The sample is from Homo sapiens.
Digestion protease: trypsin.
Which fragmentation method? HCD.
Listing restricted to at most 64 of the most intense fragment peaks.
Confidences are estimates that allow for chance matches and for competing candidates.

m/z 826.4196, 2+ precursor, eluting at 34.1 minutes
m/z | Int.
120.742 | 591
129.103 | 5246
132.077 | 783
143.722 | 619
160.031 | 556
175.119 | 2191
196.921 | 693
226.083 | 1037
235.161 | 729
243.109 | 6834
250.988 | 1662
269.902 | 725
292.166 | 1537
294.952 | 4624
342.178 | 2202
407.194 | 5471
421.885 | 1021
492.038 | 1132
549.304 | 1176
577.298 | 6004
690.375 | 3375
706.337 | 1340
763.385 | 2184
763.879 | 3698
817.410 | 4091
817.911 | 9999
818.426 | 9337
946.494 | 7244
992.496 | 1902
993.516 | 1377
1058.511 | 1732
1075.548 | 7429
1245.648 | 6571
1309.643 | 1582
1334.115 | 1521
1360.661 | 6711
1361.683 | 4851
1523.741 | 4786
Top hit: KYDGLQ[Deamidated]QQLSSVER (99%)
Modified residues: deamidation on Q6
Cleavages seen: 9 of 13
Source protein: Testis-expressed protein 9 (TEX9, Q8N6V9)
Location: 263-276
Precursor neutral mass: 1650.825 Da
Order taken from the database: G4-L5, S10-E13
Matched peaks: 175.119 y1; 292.166 b2; 407.194 b3; 549.304 a5; 577.298 b5; 690.375 y6; 706.337 b6; 817.410 parent-H2O++; 817.911 parent-NH3++; 818.426 y7; 946.494 y8; 1058.511 b9-NH3; 1075.548 b9; 1245.648 y11; 1360.661 y12; 1523.741 y13